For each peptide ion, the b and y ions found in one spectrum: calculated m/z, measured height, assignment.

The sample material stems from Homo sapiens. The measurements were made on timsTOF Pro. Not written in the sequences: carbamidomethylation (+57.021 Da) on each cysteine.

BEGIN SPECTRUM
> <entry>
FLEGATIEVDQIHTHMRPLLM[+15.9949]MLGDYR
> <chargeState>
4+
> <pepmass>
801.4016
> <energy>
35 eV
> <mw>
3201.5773
Peak m/z, RA, Annotation
261.160, 31, b2
338.182, 100, y2
390.202, 36, b3
447.224, 35, b4
619.309, 27, b6
623.315, 21, y5
875.433, 37, y14^2
911.943, 20, b16^2
943.963, 42, y15^2
1000.505, 38, y16^2
1122.048, 34, y18^2
1236.103, 29, y20^2
END SPECTRUM

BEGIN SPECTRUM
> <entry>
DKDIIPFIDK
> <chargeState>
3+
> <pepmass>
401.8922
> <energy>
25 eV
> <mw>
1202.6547
Peak m/z, RA, Annotation
244.129, 56, b2
262.140, 100, y2
359.156, 79, b3
375.224, 64, y3
472.240, 78, b4
522.292, 48, y4
619.345, 56, y5
END SPECTRUM

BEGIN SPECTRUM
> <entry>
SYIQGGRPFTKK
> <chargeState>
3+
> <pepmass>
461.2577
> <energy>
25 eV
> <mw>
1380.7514
Peak m/z, RA, Annotation
364.187, 52, b3
376.255, 47, y3
445.764, 69, y8^2
509.793, 90, y9^2
566.335, 100, y10^2
890.521, 81, y8
END SPECTRUM

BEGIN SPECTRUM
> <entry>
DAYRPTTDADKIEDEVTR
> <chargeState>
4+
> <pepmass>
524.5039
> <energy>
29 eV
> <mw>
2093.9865
Peak m/z, RA, Annotation
504.278, 49, y4
506.236, 91, b4
552.780, 78, y9^2
748.347, 64, y6
805.384, 39, b7
861.431, 87, y7
920.411, 93, b8
989.526, 100, y8
1106.475, 59, b10
END SPECTRUM

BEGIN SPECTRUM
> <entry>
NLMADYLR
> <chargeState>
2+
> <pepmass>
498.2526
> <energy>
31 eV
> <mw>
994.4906
Peak m/z, RA, Annotation
451.266, 46, y3
566.293, 64, y4
637.330, 100, y5
768.371, 42, y6
881.455, 29, y7
END SPECTRUM

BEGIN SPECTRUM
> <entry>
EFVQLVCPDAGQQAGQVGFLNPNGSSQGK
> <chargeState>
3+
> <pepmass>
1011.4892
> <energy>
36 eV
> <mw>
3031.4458
Peak m/z, RA, Annotation
277.118, 33, b2
376.187, 45, b3
387.691, 38, y8^2
419.225, 34, y4
504.245, 45, b4
563.278, 41, y6
603.299, 49, y12^2
617.329, 72, b5
652.833, 43, y13^2
677.321, 37, y7
716.398, 70, b6
745.373, 36, y15^2
774.374, 64, y8
780.892, 28, y16^2
844.921, 26, y17^2
876.428, 70, b7
888.417, 100, y9
908.950, 34, y18^2
972.980, 9, y20^2
973.481, 23, b8
1001.501, 15, y10
1079.020, 4, y22^2
1148.569, 35, y11
1159.035, 31, y23^2
1159.545, 23, b10
1205.591, 39, y12
1208.569, 38, y24^2
1265.111, 28, y25^2
1304.659, 4, y13
END SPECTRUM

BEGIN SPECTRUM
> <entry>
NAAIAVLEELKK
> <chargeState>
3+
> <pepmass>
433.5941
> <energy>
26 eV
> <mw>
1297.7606
Peak m/z, RA, Annotation
429.768, 100, y7^2
441.246, 43, b5
465.287, 77, y8^2
517.334, 82, y4
646.377, 37, y5
653.398, 24, b7
759.461, 26, y6
858.529, 45, y7
929.567, 30, y8
END SPECTRUM

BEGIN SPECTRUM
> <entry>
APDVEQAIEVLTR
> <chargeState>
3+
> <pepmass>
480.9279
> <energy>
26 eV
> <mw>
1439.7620
Peak m/z, RA, Annotation
284.124, 41, b3
383.193, 44, b4
389.251, 27, y3
488.319, 100, y4
512.235, 32, b5
617.362, 44, y5
640.294, 33, b6
711.331, 28, b7
730.446, 30, y6
801.483, 37, y7
END SPECTRUM

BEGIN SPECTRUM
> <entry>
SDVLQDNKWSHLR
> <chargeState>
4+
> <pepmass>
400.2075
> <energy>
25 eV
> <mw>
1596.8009
Peak m/z, RA, Annotation
413.738, 100, y6^2
425.262, 47, y3
512.294, 93, y4
528.273, 68, y8^2
592.302, 56, y9^2
648.844, 48, y10^2
698.373, 49, y5
698.378, 38, y11^2
826.468, 58, y6
940.511, 34, y7
END SPECTRUM

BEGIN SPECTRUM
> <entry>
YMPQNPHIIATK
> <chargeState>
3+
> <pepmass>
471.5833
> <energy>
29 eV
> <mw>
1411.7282
Peak m/z, RA, Annotation
248.160, 25, y2
295.111, 60, b2
319.198, 67, y3
341.716, 64, y6^2
390.242, 44, y7^2
432.282, 79, y4
447.264, 29, y8^2
545.366, 73, y5
559.819, 76, y10^2
625.340, 48, y11^2
682.425, 100, y6
779.477, 61, y7
893.520, 34, y8
1021.579, 19, y9
END SPECTRUM

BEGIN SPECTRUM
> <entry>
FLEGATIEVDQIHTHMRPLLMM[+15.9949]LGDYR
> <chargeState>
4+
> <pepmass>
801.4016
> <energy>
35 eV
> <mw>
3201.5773
Peak m/z, RA, Annotation
261.160, 69, b2
338.182, 100, y2
390.202, 65, b3
518.261, 44, b5
619.309, 40, b6
727.370, 42, b13^2
824.910, 45, y13^2
875.433, 56, y14^2
1038.520, 48, b18^2
1064.534, 38, y17^2
1236.103, 57, y20^2
END SPECTRUM

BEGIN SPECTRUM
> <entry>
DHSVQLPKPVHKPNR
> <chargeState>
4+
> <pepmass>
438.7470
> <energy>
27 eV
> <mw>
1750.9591
Peak m/z, RA, Annotation
253.093, 32, b2
340.125, 43, b3
386.215, 100, y3
424.248, 75, y7^2
453.246, 47, b8^2
514.310, 38, y4
536.822, 34, y9^2
551.306, 14, b10^2
567.252, 26, b5
651.369, 37, y5
680.336, 37, b6
750.437, 25, y6
750.444, 5, y13^2
847.490, 27, y7
1072.637, 40, y9
END SPECTRUM

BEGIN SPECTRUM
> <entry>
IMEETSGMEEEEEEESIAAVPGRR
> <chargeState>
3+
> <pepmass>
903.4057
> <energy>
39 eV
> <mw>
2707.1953
Peak m/z, RA, Annotation
245.132, 80, b2
374.174, 66, b3
463.780, 87, y9^2
503.217, 58, b4
604.265, 42, b5
691.297, 29, b6
786.387, 79, y14^2
926.553, 44, y9
980.949, 56, y17^2
1009.460, 53, y18^2
1052.976, 100, y19^2
1103.500, 51, y20^2
1168.021, 32, y21^2
1232.543, 51, y22^2
1298.063, 56, y23^2
END SPECTRUM

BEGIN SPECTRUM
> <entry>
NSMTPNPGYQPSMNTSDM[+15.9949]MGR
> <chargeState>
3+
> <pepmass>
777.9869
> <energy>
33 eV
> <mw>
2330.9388
Peak m/z, RA, Annotation
434.170, 70, b4
799.340, 83, b8
844.347, 100, y15^2
949.895, 53, y17^2
1090.462, 57, b10
1242.491, 51, y11
END SPECTRUM